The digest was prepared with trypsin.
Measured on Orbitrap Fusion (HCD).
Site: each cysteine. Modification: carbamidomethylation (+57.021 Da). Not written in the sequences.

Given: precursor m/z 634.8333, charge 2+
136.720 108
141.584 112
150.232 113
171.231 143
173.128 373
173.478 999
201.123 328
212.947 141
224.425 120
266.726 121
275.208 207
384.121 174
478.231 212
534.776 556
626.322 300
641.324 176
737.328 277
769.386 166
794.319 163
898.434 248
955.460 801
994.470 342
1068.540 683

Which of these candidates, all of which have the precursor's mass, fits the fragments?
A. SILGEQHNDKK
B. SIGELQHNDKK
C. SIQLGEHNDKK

A (SILGEQHNDKK). Totals of matched b and y ions: 10 for A, 7 for B and 6 for C.

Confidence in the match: 0.99
Marked peaks: 275.208 y2 +KK | 641.324 y5 +HND | 769.386 y6 +Q | 898.434 y7 +E | 955.460 y8 +G | 478.231 y8 2+ | 1068.540 y9 +L | 534.776 y9 2+ | 201.123 b2 +SI | 994.470 b9 | 173.128 a2 | 626.322 precursor-NH3 2+